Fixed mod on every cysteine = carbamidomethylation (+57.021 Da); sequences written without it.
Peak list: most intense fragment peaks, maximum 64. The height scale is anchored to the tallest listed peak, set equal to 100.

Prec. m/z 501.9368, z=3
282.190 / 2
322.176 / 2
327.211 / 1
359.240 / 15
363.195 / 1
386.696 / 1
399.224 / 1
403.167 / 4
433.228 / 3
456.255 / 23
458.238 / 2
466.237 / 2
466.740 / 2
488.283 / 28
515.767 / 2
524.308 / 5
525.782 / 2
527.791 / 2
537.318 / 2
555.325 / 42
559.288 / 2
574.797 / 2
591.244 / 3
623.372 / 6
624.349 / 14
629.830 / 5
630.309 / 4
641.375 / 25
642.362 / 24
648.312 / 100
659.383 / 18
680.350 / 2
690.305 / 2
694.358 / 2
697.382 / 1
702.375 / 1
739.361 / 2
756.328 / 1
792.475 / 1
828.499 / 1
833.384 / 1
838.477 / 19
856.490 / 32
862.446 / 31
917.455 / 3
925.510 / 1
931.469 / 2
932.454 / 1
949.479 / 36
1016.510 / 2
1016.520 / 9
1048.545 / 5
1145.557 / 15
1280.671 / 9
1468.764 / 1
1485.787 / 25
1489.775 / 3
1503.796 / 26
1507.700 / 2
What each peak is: y3 +IAR (359.240); y4 +E (488.283); y5 +C (648.312); y6 +K[hydroxyisobutyryl] (862.446); y7 +S (949.479); y8 +V (1048.545); b3 +RGL (327.211); b4 +E (456.255); b5 +V (555.325); b6 +S (642.362); b7 +K[hydroxyisobutyryl] (856.490); b8 +C (1016.520); b9 +E (1145.557); b10^2 +I (629.830); y5-18 (630.309); y7-18 (931.469); y7-17 (932.454); y7-18^2 (466.237); y8-18^2 (515.767); b5-18 (537.318); b6-18 (624.349); b7-18 (838.477); a7 (828.499); p (1503.796); GLEV internal (399.224); CEI internal (403.167); SK[hydroxyisobutyryl]CE internal (591.244); y7-18^2 13C (466.740)
Possible identities:
#1 RGLEVSK[hydroxyisobutyryl]CEIAR (0.90)
Elemental formula: C62H110N20O21S; Precursor error: +0.7 ppm; Explained intensity: 77%; Cleavages seen: 8 of 11; Protein match: Coronin-1B (Coro1b, Q9WUM3); Organism: Mus musculus; Measured neutral mass: 1502.789 Da; Stretches of unproven order: R1-L3, A11-R12

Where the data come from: Organism of origin: Mus musculus. Experimental condition: material: kidney. Protein cleavage by trypsin. The data come from timsTOF Pro. Fragment peaks have been charge-reduced to 1+ wherever their charge could be determined.